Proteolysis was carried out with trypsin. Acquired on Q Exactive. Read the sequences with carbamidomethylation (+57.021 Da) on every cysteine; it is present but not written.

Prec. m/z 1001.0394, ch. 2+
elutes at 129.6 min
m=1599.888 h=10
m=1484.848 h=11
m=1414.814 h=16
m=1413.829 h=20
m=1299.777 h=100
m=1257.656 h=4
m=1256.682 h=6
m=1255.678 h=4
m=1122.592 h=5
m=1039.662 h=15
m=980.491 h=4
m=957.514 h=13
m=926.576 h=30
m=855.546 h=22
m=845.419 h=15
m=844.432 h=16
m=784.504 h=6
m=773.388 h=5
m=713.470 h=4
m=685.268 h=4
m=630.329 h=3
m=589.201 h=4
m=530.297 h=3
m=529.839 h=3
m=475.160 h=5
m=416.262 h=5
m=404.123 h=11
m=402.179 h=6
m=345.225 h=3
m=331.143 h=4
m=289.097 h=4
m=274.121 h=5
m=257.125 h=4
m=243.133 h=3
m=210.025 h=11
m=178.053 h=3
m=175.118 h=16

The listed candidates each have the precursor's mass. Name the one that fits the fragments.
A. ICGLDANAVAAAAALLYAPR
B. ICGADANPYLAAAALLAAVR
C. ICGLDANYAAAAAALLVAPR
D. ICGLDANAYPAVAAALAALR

Answer: B
The b and y ion matches total 3 for A, 15 for B, 3 for C and 5 for D.

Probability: 90%
Matched peaks: {"y1": 175.12, "y3": 345.23, "y4": 416.26, "y7": 713.47, "y8": 784.50, "y9": 855.55, "y10": 926.58, "y11": 1039.66, "y13": 1299.78, "y14": 1413.83, "y15": 1484.85, "y16": 1599.89, "b2": 274.12, "b3": 331.14, "b4": 402.18, "b7-NH3": 685.27, "int. CGA": 289.10, "int. CGAD": 404.12}